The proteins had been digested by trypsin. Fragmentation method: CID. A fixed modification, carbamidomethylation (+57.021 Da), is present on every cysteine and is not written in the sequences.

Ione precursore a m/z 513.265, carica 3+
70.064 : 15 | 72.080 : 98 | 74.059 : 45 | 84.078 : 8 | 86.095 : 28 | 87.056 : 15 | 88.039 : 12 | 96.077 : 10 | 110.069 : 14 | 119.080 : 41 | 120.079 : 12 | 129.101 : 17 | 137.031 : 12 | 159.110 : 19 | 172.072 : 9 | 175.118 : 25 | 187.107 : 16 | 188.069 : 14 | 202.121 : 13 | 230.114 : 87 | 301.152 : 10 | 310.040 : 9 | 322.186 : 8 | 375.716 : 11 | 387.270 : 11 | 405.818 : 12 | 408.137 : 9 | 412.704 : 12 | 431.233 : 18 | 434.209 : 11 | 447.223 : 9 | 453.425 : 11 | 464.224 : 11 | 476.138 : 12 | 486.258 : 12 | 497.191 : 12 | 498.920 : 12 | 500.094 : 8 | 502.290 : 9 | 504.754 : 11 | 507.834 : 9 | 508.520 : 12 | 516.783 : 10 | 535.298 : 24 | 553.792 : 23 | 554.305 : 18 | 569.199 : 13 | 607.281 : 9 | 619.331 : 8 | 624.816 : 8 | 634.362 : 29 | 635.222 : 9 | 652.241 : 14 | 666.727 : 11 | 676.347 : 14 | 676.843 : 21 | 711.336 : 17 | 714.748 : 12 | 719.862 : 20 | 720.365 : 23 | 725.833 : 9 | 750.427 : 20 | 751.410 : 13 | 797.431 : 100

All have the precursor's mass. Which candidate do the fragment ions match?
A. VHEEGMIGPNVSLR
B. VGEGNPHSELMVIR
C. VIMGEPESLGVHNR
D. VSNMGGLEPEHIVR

Best fit: D

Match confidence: 0.99
Annotation: 175.118 is y1, 387.270 is y3, 750.427 is y6, 375.716 is y6 2+, 553.792 is y10 2+, 619.331 is y11 2+, 676.347 is y12 2+, 719.862 is y13 2+, 187.107 is b2, 301.152 is b3, 431.233 is y7-H2O 2+, 516.783 is y9-NH3 2+, 711.336 is y13-NH3 2+, 159.110 is a2, 70.064 is immonium P, 72.080 is immonium V, 86.095 is immonium L/I, 87.056 is immonium N, 110.069 is immonium H, 676.843 is y12 2+ M+1, 720.365 is y13 2+ M+1